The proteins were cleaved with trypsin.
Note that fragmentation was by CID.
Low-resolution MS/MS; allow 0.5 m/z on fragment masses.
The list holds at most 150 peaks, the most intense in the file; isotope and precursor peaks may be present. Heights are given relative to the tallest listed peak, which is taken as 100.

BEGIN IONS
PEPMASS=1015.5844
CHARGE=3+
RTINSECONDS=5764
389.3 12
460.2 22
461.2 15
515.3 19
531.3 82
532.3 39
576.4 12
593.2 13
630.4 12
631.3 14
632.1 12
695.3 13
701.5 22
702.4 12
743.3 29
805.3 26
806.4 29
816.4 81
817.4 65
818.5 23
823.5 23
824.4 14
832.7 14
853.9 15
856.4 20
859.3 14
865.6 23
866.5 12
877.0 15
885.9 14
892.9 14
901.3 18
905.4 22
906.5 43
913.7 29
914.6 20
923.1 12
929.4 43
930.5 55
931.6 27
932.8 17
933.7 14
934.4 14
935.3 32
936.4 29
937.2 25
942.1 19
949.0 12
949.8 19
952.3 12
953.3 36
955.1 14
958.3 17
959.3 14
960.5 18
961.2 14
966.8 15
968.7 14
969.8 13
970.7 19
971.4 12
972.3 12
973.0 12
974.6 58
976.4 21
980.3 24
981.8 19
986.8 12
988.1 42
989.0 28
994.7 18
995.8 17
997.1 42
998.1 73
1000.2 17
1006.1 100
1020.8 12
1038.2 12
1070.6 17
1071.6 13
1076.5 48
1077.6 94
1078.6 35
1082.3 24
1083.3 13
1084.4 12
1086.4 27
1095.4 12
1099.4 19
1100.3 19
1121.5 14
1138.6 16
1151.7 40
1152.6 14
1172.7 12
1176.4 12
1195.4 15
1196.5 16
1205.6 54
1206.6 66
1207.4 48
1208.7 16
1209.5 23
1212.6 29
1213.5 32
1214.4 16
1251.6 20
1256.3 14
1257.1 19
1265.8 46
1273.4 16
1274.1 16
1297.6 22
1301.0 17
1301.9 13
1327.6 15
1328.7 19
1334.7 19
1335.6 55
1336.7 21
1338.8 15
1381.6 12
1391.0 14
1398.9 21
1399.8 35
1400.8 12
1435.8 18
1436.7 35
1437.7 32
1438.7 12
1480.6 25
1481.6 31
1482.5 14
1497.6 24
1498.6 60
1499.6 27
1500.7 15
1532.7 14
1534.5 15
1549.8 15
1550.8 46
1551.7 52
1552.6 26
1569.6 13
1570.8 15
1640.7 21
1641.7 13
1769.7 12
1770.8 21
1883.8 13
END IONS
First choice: GISSVPIHLSIFSPNVVNLTLIDLPGLTK, 0.99
Mods: none
Elemental formula: C141H234N34O40
Calculated monoisotopic mass: 3043.7322 Da
Matched intensity: 11%
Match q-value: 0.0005
Residues the ladder does not order: G1-I7, H8-F12, N18-L19, T20-L21, P25-L27, T28-K29
Marked peaks:
ion	m/z
y(5)	515.3
y(7)	743.3
y(8)	856.4
y(10)	1070.6
y(12)	1297.6
y(22)++	1196.5
b(12)	1251.6
b(13)	1338.8
b(14)	1435.8
b(15)	1549.8
b(19)++	988.1
b(21)++	1095.4
b(22)++	1151.7
b(23)++	1209.5
b(24)++	1265.8
b(27)++	1399.8
y(10) M+1	1071.6